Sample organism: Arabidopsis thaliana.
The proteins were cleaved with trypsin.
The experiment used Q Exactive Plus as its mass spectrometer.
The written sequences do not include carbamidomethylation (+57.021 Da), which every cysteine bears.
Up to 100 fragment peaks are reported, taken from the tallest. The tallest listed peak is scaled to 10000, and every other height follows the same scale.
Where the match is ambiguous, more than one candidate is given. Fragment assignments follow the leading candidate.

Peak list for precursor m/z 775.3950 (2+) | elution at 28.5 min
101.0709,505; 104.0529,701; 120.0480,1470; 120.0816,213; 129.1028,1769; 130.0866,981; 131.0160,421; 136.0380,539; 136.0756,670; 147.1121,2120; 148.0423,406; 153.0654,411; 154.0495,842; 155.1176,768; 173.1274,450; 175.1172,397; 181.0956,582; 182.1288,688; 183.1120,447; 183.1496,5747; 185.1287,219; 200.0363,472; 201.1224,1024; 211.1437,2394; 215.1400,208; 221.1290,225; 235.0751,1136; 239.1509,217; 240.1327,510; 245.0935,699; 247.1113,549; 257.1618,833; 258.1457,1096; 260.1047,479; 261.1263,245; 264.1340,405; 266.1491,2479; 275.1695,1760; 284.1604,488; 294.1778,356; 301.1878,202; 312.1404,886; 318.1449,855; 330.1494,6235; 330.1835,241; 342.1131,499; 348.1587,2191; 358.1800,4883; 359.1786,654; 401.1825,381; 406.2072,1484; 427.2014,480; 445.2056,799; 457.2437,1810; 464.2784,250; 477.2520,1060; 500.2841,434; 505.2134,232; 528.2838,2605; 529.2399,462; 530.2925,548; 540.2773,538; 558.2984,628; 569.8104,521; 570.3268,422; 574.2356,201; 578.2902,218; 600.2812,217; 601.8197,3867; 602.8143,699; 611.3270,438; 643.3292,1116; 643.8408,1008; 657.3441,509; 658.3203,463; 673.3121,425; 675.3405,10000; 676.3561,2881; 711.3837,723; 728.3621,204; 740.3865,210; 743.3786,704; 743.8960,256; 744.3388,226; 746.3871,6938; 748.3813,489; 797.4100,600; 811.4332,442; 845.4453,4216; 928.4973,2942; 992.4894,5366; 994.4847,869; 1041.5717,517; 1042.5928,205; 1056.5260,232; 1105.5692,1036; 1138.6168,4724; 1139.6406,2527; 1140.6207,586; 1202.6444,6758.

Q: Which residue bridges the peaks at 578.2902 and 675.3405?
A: Difference 97.0503, in line with proline (P) (residue mass 97.0528).

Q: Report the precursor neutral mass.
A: First m/z − 1.00728, then × 2: 1548.775 Da.

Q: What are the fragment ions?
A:
* 147.1121 = y1 +K
* 275.1695 = y2 +Q
* 406.2072 = y3 +M
* 477.2520 = y4 +A
* 578.2902 = y5 +T
* 675.3405 = y6 +P
* 746.3871 = y7 +A
* 845.4453 = y8 +V
* 992.4894 = y9 +M[Oxidation]
* 1105.5692 = y10 +I
* 1202.6444 = y11 +P
* 601.8197 = y11(2+)
* 201.1224 = b2 +IS
* 348.1587 = b3 +M[Oxidation]
* 445.2056 = b4 +P
* 558.2984 = b5 +I
* 129.1028 = y1-H2O
* 130.0866 = y1-NH3
* 257.1618 = y2-H2O
* 258.1457 = y2-NH3
* 657.3441 = y6-H2O
* 658.3203 = y6-NH3
* 728.3621 = y7-H2O
* 1041.5717 = y10-CH4SO
* 1138.6168 = y11-CH4SO
* 183.1120 = b2-H2O
* 284.1604 = b3-CH4SO
* 330.1494 = b3-H2O
* 427.2014 = b4-H2O
* 540.2773 = b5-H2O
* 811.4332 = b8-CH4SO
* 173.1274 = a2
* 183.1496 = internal-PI-CO
* 211.1437 = internal-PI
* 235.0751 = internal-SM[Oxidation]
* 245.0935 = internal-M[Oxidation]P
* 247.1113 = internal-M[Oxidation]V
* 260.1047 = internal-MQ
* 261.1263 = internal-IM[Oxidation]
* 318.1449 = internal-M[Oxidation]VA
* 358.1800 = internal-M[Oxidation]PI
* 401.1825 = internal-PTAM
* 457.2437 = internal-PIM[Oxidation]V
* 505.2134 = internal-M[Oxidation]PIM[Oxidation]
* 528.2838 = internal-PIM[Oxidation]VA
* 529.2399 = internal-PTAMQ
* 101.0709 = Imm-Q
* 104.0529 = Imm-M

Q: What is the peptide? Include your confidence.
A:
1. ISM[Oxidation]PIM[Oxidation]VAPTAMQK [very strong]

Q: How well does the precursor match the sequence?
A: Calculated m/z 775.3930 implies an error of +2.6 ppm.